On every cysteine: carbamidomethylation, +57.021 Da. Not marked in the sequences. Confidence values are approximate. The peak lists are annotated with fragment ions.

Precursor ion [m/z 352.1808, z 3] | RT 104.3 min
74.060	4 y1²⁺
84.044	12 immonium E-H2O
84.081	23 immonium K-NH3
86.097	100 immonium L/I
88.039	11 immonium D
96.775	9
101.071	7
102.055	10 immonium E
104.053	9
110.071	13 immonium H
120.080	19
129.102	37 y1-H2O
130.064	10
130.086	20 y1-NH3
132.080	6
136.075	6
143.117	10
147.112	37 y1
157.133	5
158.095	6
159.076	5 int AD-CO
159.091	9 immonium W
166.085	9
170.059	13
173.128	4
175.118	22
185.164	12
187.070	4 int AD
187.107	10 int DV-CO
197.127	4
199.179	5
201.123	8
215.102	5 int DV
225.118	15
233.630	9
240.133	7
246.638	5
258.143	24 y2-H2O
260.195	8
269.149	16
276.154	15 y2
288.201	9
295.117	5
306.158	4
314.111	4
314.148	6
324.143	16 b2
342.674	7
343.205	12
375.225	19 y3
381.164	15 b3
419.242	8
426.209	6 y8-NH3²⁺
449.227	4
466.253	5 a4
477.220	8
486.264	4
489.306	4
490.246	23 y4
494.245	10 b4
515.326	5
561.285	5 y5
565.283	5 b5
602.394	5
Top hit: WHGLADVEK
Est. probability: 99%
Modifications: none | Molecular formula: C48H71N13O14 | Error: -3.6 ppm | Explained intensity: 59% | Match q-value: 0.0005 | Precursor neutral mass: 1053.521 Da

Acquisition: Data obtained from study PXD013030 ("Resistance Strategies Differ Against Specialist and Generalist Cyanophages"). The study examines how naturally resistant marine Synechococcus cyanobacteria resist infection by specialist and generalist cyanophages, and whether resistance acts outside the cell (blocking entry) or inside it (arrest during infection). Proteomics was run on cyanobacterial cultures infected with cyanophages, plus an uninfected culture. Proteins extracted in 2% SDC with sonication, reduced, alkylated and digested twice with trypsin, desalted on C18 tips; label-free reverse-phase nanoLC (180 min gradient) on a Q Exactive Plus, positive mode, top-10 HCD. Sample details: organism: Synechococcus; treatment: cyanophage infection. Proteins were digested with trypsin. These are HCD spectra.